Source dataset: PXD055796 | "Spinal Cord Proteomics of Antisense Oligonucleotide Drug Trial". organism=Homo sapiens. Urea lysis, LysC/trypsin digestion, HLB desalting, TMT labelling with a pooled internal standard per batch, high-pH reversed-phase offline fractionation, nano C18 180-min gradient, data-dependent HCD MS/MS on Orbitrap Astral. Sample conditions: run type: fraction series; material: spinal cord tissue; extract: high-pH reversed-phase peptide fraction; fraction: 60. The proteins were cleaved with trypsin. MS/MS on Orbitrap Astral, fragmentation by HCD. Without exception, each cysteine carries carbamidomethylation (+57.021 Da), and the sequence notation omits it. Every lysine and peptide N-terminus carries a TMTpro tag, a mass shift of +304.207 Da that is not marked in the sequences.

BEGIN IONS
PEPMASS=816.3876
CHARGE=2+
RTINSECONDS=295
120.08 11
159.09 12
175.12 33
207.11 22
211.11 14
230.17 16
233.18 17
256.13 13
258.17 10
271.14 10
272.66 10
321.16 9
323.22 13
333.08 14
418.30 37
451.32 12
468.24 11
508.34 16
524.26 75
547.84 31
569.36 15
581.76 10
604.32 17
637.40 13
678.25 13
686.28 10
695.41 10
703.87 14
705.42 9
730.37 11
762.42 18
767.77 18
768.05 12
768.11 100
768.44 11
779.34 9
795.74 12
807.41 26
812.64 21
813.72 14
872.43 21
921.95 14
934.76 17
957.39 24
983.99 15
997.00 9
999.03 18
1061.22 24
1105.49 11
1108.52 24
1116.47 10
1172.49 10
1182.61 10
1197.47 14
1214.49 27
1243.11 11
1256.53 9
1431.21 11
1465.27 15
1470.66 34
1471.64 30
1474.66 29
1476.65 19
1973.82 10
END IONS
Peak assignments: 175.12: y1, 524.26: y3, 957.39: y7, 1214.49: y9, 418.30: b1, 1108.52: b7, 321.16: y2-NH3, 1197.47: y9-NH3, 333.08: int CGD, 159.09: imm. W
Rank 1: IQETCGDWYR [90%]
Modified residues: only the fixed ones | Formula: C65[13C]7H107N17[15N]2O22S | Precursor error: -7.8 ppm | Explained intensity: 23% | Cleavages seen: 4 of 9 | From protein: Dedicator of cytokinesis protein 2 (DOCK2, Q92608) | Location: 37-46 | Protein's organism: Homo sapiens | Observed mass: 1630.761 Da